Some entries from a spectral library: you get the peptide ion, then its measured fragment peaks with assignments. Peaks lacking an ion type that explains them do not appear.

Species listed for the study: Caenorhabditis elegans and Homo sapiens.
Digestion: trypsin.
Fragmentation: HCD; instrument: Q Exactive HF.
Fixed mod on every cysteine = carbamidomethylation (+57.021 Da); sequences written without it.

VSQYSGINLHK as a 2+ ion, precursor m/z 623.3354
86.097 57 imm L/I
87.056 8 imm N
101.071 100 imm Q
110.072 57 imm H
129.103 46 y1-H2O
130.086 22 y1-NH3
136.076 30 imm Y
147.113 61 y1
159.113 24 a2
169.098 17 b2-H2O
187.108 30 b2
198.087 8 internal SQ-H2O
216.098 39 internal SQ
251.103 12 internal YS
251.150 8 internal LH
258.146 7 internal SGI
266.161 15 y2-H2O
284.172 37 y2
297.156 33 b3-H2O
315.167 12 b3
397.258 8 y3
511.298 13 y4
521.275 16 y9-H2O^2
521.772 16 y9-NH3^2
681.402 20 y6
768.437 48 y7
931.499 46 y8
1146.588 9 y10
Confidence in the match: secure, 99%

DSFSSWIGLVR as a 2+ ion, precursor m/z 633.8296
120.081 100 imm F
159.092 7 imm W
175.072 14 a2
175.119 18 y1
185.056 4 b2-H2O
185.165 13 internal LV-CO
203.066 12 b2
207.113 10 internal SF-CO
213.160 5 internal LV
217.097 4 internal SF-H2O
235.107 7 internal SF
257.161 3 y2-NH3
274.118 4 internal SW
274.187 6 y2
322.141 3 a3
332.124 15 b3-H2O
350.135 4 b3
387.273 3 y3
419.157 3 b4-H2O
427.267 3 y4-NH3
444.293 32 y4
557.378 26 y5
743.457 21 y6
830.489 31 y7
899.512 3 y8-H2O
917.522 43 y8
1064.587 8 y9
Confidence in the match: secure, 99%

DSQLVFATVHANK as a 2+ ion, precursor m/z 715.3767
101.072 100 imm Q
110.072 58 imm H
120.081 58 imm F
129.103 49 y1-H2O
130.087 25 y1-NH3
147.113 63 y1
175.072 12 a2
185.056 12 b2-H2O
203.066 13 b2
261.157 12 y2
313.114 38 b3-H2O
331.126 70 b3
332.194 10 y3
444.210 46 b4
469.254 36 y4
740.404 17 y7
887.479 55 y8
986.544 33 y9
1099.621 17 y10
Confidence in the match: secure, 99%

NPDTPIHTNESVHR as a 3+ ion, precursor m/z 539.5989
169.097 17 internal SV-H2O
175.119 82 y1
183.149 23 internal PI-CO
184.109 14 a2
185.092 26 internal PD-CO
187.108 22 internal SV
195.076 31 b2-NH3
199.109 12 internal TP
211.144 13 internal PI
212.102 15 b2
213.087 35 internal PD
251.150 15 internal IH
296.126 12 internal PDT-H2O
310.103 17 b3-NH3
312.179 28 y2
314.135 14 internal PDT
411.245 19 y3
421.708 12 y7^2
481.235 65 y8-H2O^2
490.239 100 y8^2
498.280 45 y4
501.583 14 y13^3
537.777 11 y9-H2O^2
586.299 24 y10-H2O^2
595.309 74 y10^2
627.323 29 y5
636.829 19 y11-H2O^2
645.832 33 y11^2
694.342 24 y12-H2O^2
703.344 23 y12^2
741.365 54 y6
842.412 74 y7
979.467 38 y8
Confidence in the match: secure, 99%

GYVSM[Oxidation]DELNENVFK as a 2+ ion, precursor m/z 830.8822
120.081 41 imm F
129.102 53 y1-H2O
130.086 28 y1-NH3
136.076 81 imm Y
147.113 58 y1
159.112 9 internal VS-CO
187.108 27 internal VS
193.097 100 a2
200.139 9 internal LN-CO
221.092 97 b2
228.135 9 internal LN
235.074 20 internal SM[Oxidation]
244.093 14 internal NE
245.077 10 internal DE
294.181 48 y2
320.161 20 b3
350.102 17 internal SM[Oxidation]D
407.189 12 b4
507.290 22 y4
636.334 10 y5
750.381 28 y6
863.452 15 y7
992.502 12 y8
1107.527 31 y9
1190.564 9 y10-CH4SO
1341.589 19 y11
Confidence in the match: secure, 99%

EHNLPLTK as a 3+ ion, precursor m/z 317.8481
70.066 54 imm P
74.061 7 y1^2
84.045 8 imm E-H2O
84.081 27 imm K-NH3
86.097 100 imm L/I
87.056 4 imm N
110.072 6 imm H
129.102 40 y1-H2O
130.086 27 y1-NH3
147.113 53 y1
183.149 11 internal LP-CO
187.144 5 internal LT-CO
197.128 5 internal LT-H2O
211.144 9 internal LP
215.139 5 internal LT
229.653 13 y4^2
230.150 10 y2-H2O
248.160 31 y2
249.098 16 b2-H2O
267.108 35 b2
312.193 4 internal PLT
361.244 12 y3
363.141 22 b3-H2O
381.151 37 b3
458.297 8 y4
494.237 7 b4
Confidence in the match: secure, 99%